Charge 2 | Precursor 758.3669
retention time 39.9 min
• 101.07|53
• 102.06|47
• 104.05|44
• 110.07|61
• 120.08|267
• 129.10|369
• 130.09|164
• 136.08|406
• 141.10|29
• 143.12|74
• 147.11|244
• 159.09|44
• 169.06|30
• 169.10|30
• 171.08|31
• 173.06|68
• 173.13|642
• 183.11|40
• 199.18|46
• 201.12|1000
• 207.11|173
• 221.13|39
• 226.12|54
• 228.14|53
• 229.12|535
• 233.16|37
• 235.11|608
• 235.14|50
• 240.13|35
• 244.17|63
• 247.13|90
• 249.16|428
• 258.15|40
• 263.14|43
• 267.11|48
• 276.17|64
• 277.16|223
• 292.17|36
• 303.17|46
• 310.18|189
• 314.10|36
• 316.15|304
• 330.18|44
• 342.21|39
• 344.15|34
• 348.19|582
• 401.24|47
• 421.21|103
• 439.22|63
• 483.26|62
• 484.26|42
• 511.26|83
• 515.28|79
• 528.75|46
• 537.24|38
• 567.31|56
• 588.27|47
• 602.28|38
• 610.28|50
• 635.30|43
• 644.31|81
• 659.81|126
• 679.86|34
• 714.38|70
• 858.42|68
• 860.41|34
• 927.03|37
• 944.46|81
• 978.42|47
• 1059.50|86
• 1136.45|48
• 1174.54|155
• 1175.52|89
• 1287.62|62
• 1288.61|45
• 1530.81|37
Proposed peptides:
- DLLDDTEFKEYK	near certain, 99%
Formula: C68H102N14O25
Protein match: Apolipoprotein A-I (APOA1, B5XBH3)
Precursor neutral mass: 1514.719 Da
Termini: one end was not made by the enzyme
Order not shown by the fragments: D1-L2, T6-E7
Peak assignments: 102.06 -> imm(E); 120.08 -> imm(F); 129.10 -> y1-H2O; 130.09 -> y1-NH3; 136.08 -> imm(Y); 147.11 -> y1; 201.12 -> a2; 229.12 -> b2; 292.17 -> y2-H2O; 310.18 -> y2; 342.21 -> b3; 344.15 -> internal-LDD; 421.21 -> y3-H2O; 439.22 -> y3; 567.31 -> y4; 635.30 -> y10-H2O(2+); 644.31 -> y10(2+); 714.38 -> y5; 944.46 -> y7; 1059.50 -> y8; 1174.54 -> y9; 1287.62 -> y10

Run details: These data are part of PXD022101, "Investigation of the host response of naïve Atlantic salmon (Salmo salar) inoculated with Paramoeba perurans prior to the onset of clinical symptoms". The sample was sourced from Salmo salar. Sample details: material: blood serum. Digested with trypsin. Mass spectrometer: Q Exactive. Fragmentation method: HCD.